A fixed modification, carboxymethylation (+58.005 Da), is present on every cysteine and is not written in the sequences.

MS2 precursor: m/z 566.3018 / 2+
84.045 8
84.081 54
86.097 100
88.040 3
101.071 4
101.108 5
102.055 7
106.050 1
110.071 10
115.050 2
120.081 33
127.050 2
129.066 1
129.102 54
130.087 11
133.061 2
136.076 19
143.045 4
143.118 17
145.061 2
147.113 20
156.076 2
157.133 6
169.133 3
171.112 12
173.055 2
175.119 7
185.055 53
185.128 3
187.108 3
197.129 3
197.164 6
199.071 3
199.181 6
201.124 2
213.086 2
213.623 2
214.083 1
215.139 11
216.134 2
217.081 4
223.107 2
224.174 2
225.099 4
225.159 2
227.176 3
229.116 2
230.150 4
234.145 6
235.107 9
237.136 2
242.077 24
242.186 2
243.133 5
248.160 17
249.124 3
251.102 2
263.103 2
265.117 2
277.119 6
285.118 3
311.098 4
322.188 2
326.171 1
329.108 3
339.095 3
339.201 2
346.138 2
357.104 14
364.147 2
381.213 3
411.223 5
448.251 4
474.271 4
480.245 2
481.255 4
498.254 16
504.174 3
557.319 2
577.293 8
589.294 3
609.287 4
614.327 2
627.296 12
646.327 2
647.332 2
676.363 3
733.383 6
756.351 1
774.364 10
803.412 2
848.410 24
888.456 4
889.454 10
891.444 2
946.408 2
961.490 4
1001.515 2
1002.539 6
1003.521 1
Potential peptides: {"GIIDGVESVSR": "almost certain, 99%"}
PTMs: none
Calculated monoisotopic mass: 1130.5932 Da
Error: -3.6 ppm
Protein: Receptor-type tyrosine-protein phosphatase zeta (PTPRZ1, A0A8I4A2K4)
Location: 195-205
Protein's organism: Callithrix jacchus
Order taken from the database: G1-I2, S8-S10
Fragment annotation:
- 86.10: immonium L/I
- 848.41: y8
- 143.12: a2
- 171.11: b2
- 84.05: immonium E-H2O
- 577.29: y5
- 175.12: y1
- 102.06: immonium E
- 733.38: y7
- 448.25: y4
- 481.26: y9²⁺
- 961.49: y9
- 88.04: immonium D
- 676.36: y6
- 381.21: b4-H2O

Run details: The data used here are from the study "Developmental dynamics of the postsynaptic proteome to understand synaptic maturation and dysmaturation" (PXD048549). The study's record names Callithrix jacchus and Mus musculus. Sample details: health: normal; time: adult; extract: postsynaptic density fraction. Enzyme: trypsin. Instrument = Q Exactive HF-X; fragmentation = HCD.